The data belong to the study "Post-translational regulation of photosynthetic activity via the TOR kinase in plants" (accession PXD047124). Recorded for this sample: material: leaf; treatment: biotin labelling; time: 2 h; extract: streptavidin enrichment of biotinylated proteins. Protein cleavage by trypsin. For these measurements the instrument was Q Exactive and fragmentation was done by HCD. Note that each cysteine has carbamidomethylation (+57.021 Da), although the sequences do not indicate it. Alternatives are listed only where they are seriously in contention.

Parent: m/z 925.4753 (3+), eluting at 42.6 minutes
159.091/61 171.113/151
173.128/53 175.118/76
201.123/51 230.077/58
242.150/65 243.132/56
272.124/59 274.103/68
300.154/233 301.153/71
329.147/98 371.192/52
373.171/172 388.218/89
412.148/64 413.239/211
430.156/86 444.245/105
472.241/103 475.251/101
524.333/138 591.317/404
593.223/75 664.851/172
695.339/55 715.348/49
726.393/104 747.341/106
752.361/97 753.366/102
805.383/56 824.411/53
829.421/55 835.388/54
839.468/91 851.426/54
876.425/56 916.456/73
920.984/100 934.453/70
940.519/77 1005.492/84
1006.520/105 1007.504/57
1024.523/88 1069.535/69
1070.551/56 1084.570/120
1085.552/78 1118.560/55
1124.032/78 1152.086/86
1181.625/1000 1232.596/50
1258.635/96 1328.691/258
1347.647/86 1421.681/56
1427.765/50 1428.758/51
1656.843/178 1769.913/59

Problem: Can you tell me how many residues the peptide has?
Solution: Residues: 27.

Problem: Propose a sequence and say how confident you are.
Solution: VTDGVYEGIAIGGDVFPGSTLSDHVLR, 99%

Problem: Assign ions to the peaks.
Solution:
* 173.128 = a2
* 175.118 = y1
* 201.123 = b2
* 230.077 = internal GGD
* 242.150 = internal GIA
* 272.124 = internal DGV
* 274.103 = internal TDG
* 329.147 = internal GGDV
* 371.192 = internal EGIA
* 373.171 = b4
* 444.245 = a5
* 472.241 = b5
* 524.333 = y4
* 591.317 = y11^2+
* 664.851 = y12^2+
* 726.393 = y6
* 839.468 = y7
* 920.984 = y18^2+
* 934.453 = b9
* 940.519 = y8
* 1005.492 = b10
* 1070.551 = y21^2+
* 1084.570 = y10
* 1118.560 = b11
* 1152.086 = y22^2+
* 1181.625 = y11
* 1232.596 = b13
* 1328.691 = y12
* 1347.647 = b14
* 1427.765 = y13
* 1428.758 = y13 iso1
* 1656.843 = y16
* 1769.913 = y17
Probably co-isolated: GLELIPSENFTSVSVM(+15.99)QAVGSVM(+15.99)TNK/3 at m/z 924.13, with b2 171.113, b3 300.154, b4 413.239, y6 695.339, y7 752.361, y8 851.426